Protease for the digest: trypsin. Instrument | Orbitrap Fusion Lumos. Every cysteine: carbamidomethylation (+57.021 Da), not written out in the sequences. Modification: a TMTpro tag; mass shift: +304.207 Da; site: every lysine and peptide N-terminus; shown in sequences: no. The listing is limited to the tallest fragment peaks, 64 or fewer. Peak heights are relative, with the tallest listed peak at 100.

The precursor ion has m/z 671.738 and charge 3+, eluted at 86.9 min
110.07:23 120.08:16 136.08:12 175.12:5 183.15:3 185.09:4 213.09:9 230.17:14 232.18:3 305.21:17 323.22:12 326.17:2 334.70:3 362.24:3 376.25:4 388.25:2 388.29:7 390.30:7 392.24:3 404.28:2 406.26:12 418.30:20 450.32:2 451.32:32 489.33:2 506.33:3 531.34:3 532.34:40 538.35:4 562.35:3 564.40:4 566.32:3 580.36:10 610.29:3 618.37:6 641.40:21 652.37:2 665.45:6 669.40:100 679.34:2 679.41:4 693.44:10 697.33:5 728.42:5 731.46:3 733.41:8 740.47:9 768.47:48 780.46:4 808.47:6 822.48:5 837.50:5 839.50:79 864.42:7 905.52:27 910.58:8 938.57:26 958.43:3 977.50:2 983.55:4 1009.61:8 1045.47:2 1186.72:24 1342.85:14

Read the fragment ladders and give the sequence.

Precursor m/z 671.738 at 3+ works out to 2012.192 Da neutral mass.

y series from the C-terminal end, starting value H2O + H+ (19.018):
y1 451.32: +432.30 = K(+304.21)
y2 580.36: +129.04 = E
y3 693.44: +113.08 = L/I
y4 808.47: +115.03 = D
y5 905.52: +97.05 = P
Between the last y ion and the whole peptide (MH+): 1107.68 = an unread stretch

In the b series, reading runs from the N-terminus and begins at a proton (1.007):
b1 418.30: +417.29 = L/I with the terminal +304.21
b2 532.34: +114.04 = N
b3 669.40: +137.06 = H
b4 768.47: +99.07 = V
b5 839.50: +71.03 = A
b6 938.57: +99.07 = V
b7 1009.61: +71.04 = A

Given the precursor mass, the b ion at 1009.61 and the y ion at 905.52 break bonds that are 99.08 apart: V

LNHVAVAVPDLEK matches; calculated mass 2012.192 Da. The mass differences alone cannot distinguish L from I.

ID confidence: confident
Identified fragments: 451.32 (y1) | 580.36 (y2) | 693.44 (y3) | 808.47 (y4) | 905.52 (y5) | 418.30 (b1) | 532.34 (b2) | 669.40 (b3) | 768.47 (b4) | 839.50 (b5) | 938.57 (b6) | 1009.61 (b7) | 562.35 (y2-H2O) | 652.37 (b3-NH3) | 822.48 (b5-NH3) | 390.30 (a1) | 641.40 (a3) | 740.47 (a4) | 910.58 (a6) | 185.09 (int(PD-CO)) | 213.09 (int(PD)) | 326.17 (int(PDL)) | 110.07 (H immonium) | 305.21 (tag ion)